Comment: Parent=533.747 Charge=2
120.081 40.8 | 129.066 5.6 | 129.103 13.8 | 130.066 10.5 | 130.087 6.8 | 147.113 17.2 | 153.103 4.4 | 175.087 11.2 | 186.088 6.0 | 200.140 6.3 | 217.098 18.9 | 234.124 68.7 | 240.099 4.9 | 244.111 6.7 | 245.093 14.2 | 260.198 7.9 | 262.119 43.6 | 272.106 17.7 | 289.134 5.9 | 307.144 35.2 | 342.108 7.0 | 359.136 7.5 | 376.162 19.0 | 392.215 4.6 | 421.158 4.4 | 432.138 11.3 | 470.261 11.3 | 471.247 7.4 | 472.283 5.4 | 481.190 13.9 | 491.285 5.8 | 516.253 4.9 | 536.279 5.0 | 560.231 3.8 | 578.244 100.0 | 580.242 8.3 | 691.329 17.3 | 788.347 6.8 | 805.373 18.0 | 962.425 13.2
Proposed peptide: NFNVPM(+57.02)C(+57.02)K
Reliability: 60%
Ion assignments:
147.113  y1 +K
307.144  y2 +C(+57.02)
691.329  y5 +VPM(+57.02)
805.373  y6 +N
262.119  b2 +NF
376.162  b3 +N
129.103  y1-H2O
130.087  y1-NH3
289.134  y2-H2O
788.347  y6-NH3
244.111  b2-H2O
245.093  b2-NH3
359.136  b3-NH3
234.124  a2
120.081  imm. F

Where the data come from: Taxonomy: Homo sapiens. The sample: strain: Huh7; material: cells; extract: Flag immunoprecipitate, in-gel trypsin digest. Digestion protease: trypsin. Acquisition: HCD on Q Exactive HF-X.